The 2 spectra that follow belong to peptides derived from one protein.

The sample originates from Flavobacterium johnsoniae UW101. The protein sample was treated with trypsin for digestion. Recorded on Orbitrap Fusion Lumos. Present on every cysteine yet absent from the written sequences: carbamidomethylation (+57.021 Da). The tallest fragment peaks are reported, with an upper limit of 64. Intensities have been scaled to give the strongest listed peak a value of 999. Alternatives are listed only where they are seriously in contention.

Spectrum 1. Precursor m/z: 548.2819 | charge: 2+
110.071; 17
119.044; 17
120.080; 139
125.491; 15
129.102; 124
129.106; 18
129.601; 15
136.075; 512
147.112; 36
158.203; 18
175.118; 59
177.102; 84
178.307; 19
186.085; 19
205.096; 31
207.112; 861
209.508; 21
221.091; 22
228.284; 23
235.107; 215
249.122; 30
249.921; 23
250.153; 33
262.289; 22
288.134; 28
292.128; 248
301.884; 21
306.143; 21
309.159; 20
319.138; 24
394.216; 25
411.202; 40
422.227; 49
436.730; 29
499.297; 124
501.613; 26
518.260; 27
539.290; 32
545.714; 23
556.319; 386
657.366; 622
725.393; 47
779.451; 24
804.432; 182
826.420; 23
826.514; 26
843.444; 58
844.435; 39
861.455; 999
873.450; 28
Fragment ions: 861.455 [y8], 207.112 [a2], 657.366 [y6], 136.075 [immonium Y], 556.319 [y5], 292.128 [b3], 235.107 [b2], 804.432 [y7], 120.080 [immonium F], 499.297 [y4], 177.102 [int(GF-CO)], 175.118 [y1], 843.444 [y8-H2O], 422.227 [y8-H2O²⁺], 844.435 [y8-NH3], 539.290 [y5-NH3], 205.096 [int(GF)], 249.122 [int(FT)], 288.134 [int(GFT-H2O)], 221.091 [int(YG)], 306.143 [int(GFT)]
Leading candidate: AYGFTGPNLR (99%)

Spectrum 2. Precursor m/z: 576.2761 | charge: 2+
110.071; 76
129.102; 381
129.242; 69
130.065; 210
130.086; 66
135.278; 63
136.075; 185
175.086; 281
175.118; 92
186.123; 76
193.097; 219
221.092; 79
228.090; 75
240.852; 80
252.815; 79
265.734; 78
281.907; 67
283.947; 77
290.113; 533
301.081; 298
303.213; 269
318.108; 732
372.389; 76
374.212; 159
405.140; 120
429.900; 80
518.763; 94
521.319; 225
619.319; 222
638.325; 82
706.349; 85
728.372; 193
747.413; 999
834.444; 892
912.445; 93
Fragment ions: 747.413 [y6], 834.444 [y7], 318.108 [b2], 290.113 [a2], 129.102 [y1-H2O], 303.213 [y2], 521.319 [y4], 374.212 [y6²⁺], 405.140 [b3], 518.763 [y8²⁺], 130.086 [y1-NH3]
Leading candidate: DW[+15.9949]SPEAFRK (90%)

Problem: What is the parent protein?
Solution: NADH-quinone oxidoreductase subunit D (nuoD, A5FKI7).

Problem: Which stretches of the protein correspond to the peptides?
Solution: DWSPEAFRK (183-191), AYGFTGPNLR (233-242).

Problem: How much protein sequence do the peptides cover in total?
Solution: 19 of 412 residues; coverage 5%.